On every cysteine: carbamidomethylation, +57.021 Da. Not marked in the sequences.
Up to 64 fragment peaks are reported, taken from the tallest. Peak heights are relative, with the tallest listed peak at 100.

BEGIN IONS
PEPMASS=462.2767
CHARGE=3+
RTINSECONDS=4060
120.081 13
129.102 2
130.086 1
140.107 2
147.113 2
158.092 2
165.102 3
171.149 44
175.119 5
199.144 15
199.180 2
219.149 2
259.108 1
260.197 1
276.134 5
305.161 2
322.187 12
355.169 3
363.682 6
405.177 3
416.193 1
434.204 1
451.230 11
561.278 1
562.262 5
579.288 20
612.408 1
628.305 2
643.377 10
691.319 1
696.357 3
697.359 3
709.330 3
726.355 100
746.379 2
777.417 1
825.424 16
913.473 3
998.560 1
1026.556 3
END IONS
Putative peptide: VGGRLEDTK[+56.0262]LIK (low, 40%); else none of these (low, 60%)
Fragment annotation: 129.102: a2+, 130.086: y1-NH3+, 147.113: y1+, 260.197: y2+, 643.377: y11++, 998.560: y8-NH3+

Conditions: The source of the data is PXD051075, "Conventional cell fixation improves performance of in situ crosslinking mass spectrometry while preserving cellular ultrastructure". Species in the dataset: Escherichia coli and Homo sapiens. Live, formaldehyde-fixed or fixed+permeabilized A549 cells labeled with 1 mM NHS ester for 30 min, Tris-quenched, formaldehyde reversed by boiling, SP3 cleanup, trypsin digest, C18 ZipTip; nanoLC C18 50 cm, Orbitrap Eclipse DDA stepped HCD. Experimental condition: strain: A549; material: cells; treatment: no fixation; dose: 1 mM labeling reagent; time: 30 min labeling; medium: Ham's F-12K with 10% FBS. Digestion of the proteins employed trypsin. Instrument: Orbitrap Eclipse; fragmentation: HCD.